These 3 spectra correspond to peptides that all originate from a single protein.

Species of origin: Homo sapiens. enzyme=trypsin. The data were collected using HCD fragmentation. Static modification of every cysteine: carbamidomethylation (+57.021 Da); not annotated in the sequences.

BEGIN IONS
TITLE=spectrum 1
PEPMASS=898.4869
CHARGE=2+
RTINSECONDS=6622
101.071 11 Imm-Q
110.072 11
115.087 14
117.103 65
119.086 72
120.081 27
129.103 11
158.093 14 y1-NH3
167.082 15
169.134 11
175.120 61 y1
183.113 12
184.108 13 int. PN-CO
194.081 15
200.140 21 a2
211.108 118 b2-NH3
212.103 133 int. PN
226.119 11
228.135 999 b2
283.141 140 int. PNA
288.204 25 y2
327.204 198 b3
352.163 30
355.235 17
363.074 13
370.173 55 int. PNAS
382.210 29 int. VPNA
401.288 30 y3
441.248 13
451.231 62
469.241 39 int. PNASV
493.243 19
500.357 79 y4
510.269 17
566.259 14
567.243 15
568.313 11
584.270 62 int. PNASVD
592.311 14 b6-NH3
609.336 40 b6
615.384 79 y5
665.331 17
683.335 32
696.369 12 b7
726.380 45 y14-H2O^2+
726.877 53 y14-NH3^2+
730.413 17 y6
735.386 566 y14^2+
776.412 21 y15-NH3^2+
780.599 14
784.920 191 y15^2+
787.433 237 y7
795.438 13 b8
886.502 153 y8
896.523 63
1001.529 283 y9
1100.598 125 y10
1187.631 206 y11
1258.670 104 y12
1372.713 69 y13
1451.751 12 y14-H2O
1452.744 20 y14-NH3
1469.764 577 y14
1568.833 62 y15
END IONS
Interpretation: VQVPNASVDVGDDVLLR
Reliability: 99%
Next best: none

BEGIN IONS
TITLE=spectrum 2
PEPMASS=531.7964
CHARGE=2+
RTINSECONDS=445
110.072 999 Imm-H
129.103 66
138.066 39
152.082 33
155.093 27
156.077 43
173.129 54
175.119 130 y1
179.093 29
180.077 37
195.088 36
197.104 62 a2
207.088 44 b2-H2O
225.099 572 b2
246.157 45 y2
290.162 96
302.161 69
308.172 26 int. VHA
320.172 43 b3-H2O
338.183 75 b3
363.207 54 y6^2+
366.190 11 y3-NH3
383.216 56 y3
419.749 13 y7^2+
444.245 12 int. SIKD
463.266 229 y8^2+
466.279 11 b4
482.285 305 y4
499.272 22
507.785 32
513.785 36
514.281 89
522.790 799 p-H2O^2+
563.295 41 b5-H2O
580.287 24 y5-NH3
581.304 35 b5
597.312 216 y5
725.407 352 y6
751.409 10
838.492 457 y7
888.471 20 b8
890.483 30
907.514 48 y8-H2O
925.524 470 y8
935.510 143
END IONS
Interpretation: HSIKDVHAR
Reliability: 99%
Next best: none

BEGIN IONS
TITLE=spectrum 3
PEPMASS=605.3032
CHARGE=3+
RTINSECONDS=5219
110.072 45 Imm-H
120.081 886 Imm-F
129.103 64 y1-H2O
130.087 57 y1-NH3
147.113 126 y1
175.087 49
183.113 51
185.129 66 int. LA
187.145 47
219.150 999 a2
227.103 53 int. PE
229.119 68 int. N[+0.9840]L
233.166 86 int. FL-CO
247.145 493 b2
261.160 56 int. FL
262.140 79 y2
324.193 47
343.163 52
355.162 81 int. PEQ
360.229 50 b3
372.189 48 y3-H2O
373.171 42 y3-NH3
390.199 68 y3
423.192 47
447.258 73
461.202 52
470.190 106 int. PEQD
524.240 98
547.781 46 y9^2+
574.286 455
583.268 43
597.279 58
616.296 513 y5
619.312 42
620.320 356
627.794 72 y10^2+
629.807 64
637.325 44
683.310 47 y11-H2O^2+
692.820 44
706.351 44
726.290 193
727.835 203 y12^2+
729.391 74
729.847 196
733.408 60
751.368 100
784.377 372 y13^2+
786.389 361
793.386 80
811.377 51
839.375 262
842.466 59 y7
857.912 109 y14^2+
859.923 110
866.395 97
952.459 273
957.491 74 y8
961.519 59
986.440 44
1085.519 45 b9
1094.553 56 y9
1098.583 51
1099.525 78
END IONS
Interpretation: VFLAECHN[+0.9840]LLPEQDK
Reliability: 99%
Next best: none

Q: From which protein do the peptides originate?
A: High affinity nerve growth factor receptor (NTRK1, P04629).

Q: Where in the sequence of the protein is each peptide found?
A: VQVPNASVDVGDDVLLR (198-214), VFLAECHNLLPEQDK (524-538), HSIKDVHAR (772-780).

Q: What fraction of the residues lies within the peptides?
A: 41 of the 796 residues, or 5%.